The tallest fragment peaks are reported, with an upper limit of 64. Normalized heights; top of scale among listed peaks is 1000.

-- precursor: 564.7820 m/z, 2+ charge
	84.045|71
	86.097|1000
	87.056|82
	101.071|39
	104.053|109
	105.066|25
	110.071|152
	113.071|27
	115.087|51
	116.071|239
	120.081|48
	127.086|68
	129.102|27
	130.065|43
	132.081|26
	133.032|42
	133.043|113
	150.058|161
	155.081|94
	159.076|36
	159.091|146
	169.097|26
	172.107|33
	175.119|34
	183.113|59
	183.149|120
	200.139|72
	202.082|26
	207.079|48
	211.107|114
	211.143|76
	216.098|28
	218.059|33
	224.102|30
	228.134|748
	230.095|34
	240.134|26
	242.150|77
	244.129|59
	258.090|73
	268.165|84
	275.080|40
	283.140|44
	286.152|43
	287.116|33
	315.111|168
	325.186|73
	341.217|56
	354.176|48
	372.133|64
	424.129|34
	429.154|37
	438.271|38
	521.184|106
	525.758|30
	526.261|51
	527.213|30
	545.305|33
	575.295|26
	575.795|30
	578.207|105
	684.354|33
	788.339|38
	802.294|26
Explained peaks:
86.097 → immonium L/I
87.056 → immonium N
104.053 → immonium M
127.086 → int GP-CO
133.043 → immonium C(cam)
150.058 → y1
155.081 → int GP
183.149 → int IP-CO
200.139 → a2
207.079 → y2
211.107 → b2-NH3
211.143 → int IP
218.059 → int C(+57.02)G
228.134 → b2
230.095 → int PC(+57.02)-CO
258.090 → int PC(+57.02)
268.165 → int PIG
275.080 → int C(+57.02)GG
315.111 → int GPC(+57.02)
325.186 → int NIP
341.217 → b3
372.133 → int GPC(+57.02)G
424.129 → y4
438.271 → b4
521.184 → y5
578.207 → y6
788.339 → y8
Top hit: INIPIGPC(+57.02)GGM (prob. 0.99)
Molecular formula: C48H81N13O14S2
Matched intensity: 67%
Backbone bonds with an ion: 8 of 10
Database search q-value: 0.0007
Protein match: Frizzled-4 (FZD4, Q9ULV1)
Location: 110-120
Species: Homo sapiens
Specificity: one end was not made by the enzyme
Order taken from the database: I1-N2, C8-G9

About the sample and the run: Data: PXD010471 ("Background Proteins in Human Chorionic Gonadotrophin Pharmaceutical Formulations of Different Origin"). The sample comes from Homo sapiens. Protease used: trypsin. Acquisition details: instrument Q Exactive, fragmentation HCD.